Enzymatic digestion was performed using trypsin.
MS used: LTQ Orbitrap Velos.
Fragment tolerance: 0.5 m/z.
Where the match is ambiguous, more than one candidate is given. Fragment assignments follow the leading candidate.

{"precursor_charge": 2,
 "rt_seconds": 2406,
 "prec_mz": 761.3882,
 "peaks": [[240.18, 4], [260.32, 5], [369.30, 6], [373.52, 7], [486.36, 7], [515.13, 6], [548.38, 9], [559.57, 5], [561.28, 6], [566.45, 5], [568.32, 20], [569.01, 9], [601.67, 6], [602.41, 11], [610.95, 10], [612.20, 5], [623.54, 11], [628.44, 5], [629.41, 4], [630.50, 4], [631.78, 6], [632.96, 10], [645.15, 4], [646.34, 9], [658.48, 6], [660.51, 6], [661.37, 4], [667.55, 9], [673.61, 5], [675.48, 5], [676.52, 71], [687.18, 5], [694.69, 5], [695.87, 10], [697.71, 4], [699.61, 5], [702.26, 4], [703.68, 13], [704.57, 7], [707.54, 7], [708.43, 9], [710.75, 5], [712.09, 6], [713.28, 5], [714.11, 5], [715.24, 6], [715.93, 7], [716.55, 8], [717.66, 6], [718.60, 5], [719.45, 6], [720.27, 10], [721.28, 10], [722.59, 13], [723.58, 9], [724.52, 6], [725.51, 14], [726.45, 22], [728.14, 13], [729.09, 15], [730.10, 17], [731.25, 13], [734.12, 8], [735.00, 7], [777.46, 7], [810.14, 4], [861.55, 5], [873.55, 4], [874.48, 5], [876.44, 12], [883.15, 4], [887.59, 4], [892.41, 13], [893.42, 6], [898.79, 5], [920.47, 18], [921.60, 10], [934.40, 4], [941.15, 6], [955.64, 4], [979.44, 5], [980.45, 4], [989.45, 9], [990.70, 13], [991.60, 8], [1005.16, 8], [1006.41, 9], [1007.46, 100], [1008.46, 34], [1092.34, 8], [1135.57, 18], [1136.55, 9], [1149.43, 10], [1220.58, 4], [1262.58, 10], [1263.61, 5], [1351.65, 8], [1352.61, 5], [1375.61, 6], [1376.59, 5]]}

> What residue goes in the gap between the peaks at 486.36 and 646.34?
The residue matching the gap of 159.98 is cysteine (C) with carbamidomethylation, residue mass 160.03.

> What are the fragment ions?
y8 at 1007.46, y11++ at 676.52, y8 isotope at 1008.46, y9++ at 568.32, y9 at 1135.57, y7 at 920.47, b8 at 876.44, b6 at 602.41, b11 at 1262.58, y10++ at 632.96, b10 at 1149.43, y7 isotope at 921.60, y5 at 646.34, y8-H2O at 989.45, y9 isotope at 1136.55, y11 at 1351.65, y4 at 486.36, b4-H2O at 369.30, b12 at 1375.61, y11 isotope at 1352.61, b11 isotope at 1263.61, b12 isotope at 1376.59, y5-H2O at 628.44, y2 at 260.32, b3-H2O at 240.18

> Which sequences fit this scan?
AVSEKSC[+57.0215]NC[+57.0215]LLLK
Probability: 99%

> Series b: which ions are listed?
b6, b8, b10, b11 and b12.

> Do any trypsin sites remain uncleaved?
1, namely after K5.

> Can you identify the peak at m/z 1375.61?
m/z 1375.61 is identified as b12, representing the first 12 residues (AVSEKSCNCLLL), charge 1+.

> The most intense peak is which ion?
You are looking at y8 at m/z 1007.46, which corresponds to the last 8 residues (SCNCLLLK), charge 1+.